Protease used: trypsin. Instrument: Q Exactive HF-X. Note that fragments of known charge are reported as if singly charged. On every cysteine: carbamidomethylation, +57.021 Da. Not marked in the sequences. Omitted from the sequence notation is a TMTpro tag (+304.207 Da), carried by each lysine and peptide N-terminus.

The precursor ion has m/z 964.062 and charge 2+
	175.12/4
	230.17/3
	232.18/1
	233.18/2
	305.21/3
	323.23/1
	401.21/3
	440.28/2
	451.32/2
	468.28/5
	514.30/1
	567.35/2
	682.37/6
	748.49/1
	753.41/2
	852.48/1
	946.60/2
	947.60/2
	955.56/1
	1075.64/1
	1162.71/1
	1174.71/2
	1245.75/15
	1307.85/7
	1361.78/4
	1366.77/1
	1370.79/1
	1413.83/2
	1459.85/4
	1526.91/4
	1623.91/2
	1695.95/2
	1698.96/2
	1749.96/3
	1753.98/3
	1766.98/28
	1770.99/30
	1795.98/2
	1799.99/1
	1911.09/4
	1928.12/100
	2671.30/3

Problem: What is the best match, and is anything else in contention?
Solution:
* YVDAVEKLPER (high, 99%)

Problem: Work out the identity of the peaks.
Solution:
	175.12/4 y1
	230.17/3 ?
	232.18/1 ?
	233.18/2 ?
	305.21/3 tag ion
	323.23/1 ?
	401.21/3 y3
	440.28/2 a1
	451.32/2 ?
	468.28/5 b1
	514.30/1 y4
	567.35/2 b2
	682.37/6 b3
	748.49/1 ?
	753.41/2 b4
	852.48/1 b5
	946.60/2 y5
	947.60/2 y5 isotope
	955.56/1 parent-NH3++
	1075.64/1 y6
	1162.71/1 ?
	1174.71/2 y7
	1245.75/15 y8
	1307.85/7 ?
	1361.78/4 ?
	1366.77/1 ?
	1370.79/1 ?
	1413.83/2 b7
	1459.85/4 y10
	1526.91/4 b8
	1623.91/2 ?
	1695.95/2 ?
	1698.96/2 ?
	1749.96/3 ?
	1753.98/3 ?
	1766.98/28 ?
	1770.99/30 ?
	1795.98/2 ?
	1799.99/1 ?
	1911.09/4 ?
	1928.12/100 ?
	2671.30/3 ?